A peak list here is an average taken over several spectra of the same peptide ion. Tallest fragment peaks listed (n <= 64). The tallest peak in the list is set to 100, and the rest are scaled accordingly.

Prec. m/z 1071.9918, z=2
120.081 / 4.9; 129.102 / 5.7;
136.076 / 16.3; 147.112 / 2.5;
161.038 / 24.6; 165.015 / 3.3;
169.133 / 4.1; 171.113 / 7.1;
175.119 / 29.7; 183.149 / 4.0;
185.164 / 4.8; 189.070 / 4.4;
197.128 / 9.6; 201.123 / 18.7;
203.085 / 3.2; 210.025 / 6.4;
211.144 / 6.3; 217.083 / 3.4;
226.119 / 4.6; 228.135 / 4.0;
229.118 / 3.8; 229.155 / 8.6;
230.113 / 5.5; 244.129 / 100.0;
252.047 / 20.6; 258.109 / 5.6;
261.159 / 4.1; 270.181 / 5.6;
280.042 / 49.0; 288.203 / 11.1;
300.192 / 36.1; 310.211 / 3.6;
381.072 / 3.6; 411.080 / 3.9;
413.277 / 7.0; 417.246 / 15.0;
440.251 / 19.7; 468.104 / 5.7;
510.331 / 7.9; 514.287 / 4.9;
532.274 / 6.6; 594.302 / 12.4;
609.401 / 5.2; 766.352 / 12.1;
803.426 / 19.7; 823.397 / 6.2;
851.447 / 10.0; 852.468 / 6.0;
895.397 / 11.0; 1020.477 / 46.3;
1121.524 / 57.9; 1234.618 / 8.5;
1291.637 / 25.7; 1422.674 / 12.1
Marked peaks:
y1 +R: 175.119
y2 +L: 288.203
y3 +E: 417.246
y4 +D: 532.274
y7 +GTI: 803.426
y9 +GC(cam): 1020.477
y10 +T: 1121.524
y11 +L: 1234.618
y12 +G: 1291.637
y13 +M: 1422.674
internal GGL: 228.135
Rank 1: M(ox)GGLRSCMGLTGC(cam)GTIDELR [likely]; or MGGLRSCM(ox)GLTGC(cam)GTIDELR [long shot]
Protein's organism: Escherichia coli

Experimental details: Organism of origin: Escherichia coli. The technique used to fragment the peptides was HCD.